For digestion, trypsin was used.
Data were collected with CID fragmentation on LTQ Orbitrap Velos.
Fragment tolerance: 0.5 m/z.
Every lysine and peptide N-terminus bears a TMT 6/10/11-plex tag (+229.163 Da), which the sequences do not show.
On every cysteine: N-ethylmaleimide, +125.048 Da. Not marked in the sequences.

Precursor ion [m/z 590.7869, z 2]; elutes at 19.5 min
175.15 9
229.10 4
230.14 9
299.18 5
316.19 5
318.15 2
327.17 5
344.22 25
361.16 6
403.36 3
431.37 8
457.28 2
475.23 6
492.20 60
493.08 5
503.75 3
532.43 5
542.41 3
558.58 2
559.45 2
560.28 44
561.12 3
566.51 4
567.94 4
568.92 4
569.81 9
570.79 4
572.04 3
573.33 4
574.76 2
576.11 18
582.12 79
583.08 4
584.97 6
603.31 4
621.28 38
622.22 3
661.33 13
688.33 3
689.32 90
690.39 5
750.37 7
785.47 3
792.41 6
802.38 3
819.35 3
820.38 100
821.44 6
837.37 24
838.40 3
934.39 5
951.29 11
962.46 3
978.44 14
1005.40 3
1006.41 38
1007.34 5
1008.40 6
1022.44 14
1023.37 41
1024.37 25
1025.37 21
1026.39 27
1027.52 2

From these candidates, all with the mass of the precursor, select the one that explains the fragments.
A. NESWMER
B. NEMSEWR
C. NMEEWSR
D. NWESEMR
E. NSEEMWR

Best fit: E
The counts of b and y ions that match are 6 for A, 6 for B, 5 for C, 4 for D and 12 for E.

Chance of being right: 99%
Labelled peaks: 175.15 y1 | 316.19 a1 | 344.22 b1 | 361.16 y2 | 403.36 a2 | 431.37 b2 | 475.23 y3-NH3 | 492.20 y3 | 493.08 y3+i | 532.43 a3 | 542.41 b3-H2O | 560.28 b3 | 561.12 b3+i | 582.12 p-H2O²⁺ | 603.31 y4-H2O | 621.28 y4 | 622.22 y4+i | 661.33 a4 | 689.32 b4 | 690.39 b4+i | 750.37 y5 | 792.41 a5 | 802.38 b5-H2O | 819.35 y6-H2O | 820.38 b5 | 821.44 b5+i | 837.37 y6 | 838.40 y6+i | 978.44 a6 | 1006.41 b6 | 1007.34 b6+i